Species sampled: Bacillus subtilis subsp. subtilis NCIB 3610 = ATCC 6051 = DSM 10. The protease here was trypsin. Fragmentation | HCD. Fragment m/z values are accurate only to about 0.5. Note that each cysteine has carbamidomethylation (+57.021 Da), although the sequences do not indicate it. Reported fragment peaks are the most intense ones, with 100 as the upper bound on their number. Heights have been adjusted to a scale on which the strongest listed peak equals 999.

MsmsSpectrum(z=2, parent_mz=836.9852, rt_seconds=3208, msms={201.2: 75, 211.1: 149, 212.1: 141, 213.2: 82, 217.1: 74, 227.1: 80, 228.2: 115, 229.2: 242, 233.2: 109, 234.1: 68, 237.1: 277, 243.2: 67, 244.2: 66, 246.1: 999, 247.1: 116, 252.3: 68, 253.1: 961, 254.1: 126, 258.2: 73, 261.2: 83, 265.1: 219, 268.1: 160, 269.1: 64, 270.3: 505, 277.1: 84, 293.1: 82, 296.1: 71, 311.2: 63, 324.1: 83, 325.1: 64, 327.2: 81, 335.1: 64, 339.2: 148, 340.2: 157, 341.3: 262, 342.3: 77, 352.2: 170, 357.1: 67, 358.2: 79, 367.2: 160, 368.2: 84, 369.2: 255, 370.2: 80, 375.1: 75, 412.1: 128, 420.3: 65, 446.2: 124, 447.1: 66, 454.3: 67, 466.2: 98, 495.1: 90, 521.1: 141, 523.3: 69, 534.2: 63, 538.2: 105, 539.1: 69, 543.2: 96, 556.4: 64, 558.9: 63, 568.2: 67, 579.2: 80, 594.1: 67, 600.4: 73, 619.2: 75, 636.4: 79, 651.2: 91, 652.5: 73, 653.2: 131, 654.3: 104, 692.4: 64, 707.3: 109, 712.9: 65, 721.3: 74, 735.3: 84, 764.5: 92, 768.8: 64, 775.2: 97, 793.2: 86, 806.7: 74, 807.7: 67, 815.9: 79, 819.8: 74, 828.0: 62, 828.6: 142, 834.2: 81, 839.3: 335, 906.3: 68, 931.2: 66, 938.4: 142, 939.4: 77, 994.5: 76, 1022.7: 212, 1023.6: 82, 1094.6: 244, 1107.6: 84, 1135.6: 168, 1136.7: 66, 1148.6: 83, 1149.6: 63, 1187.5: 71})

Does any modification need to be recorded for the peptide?
No, nothing to report.

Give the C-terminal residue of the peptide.
Arginine, symbol R.

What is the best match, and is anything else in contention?
IRVPLGVVGMIYEAR
Confidence: 0.99

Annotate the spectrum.
m/z 246.1: y2
m/z 252.3: b2-18
m/z 253.1: b2-17
m/z 270.3: b2
m/z 341.3: a3
m/z 352.2: b3-17
m/z 357.1: y3-18
m/z 369.2: b3
m/z 370.2: b3 13C
m/z 375.1: y3
m/z 420.3: y7^2+
m/z 466.2: b4
m/z 538.2: y4
m/z 636.4: b6
m/z 651.2: y5
m/z 735.3: b7
m/z 828.0: precursor-18^2+
m/z 839.3: y7
m/z 938.4: y8
m/z 939.4: y8 13C
m/z 1022.7: b10
m/z 1023.6: b10 13C
m/z 1094.6: y10
m/z 1135.6: b11
m/z 1136.7: b11 13C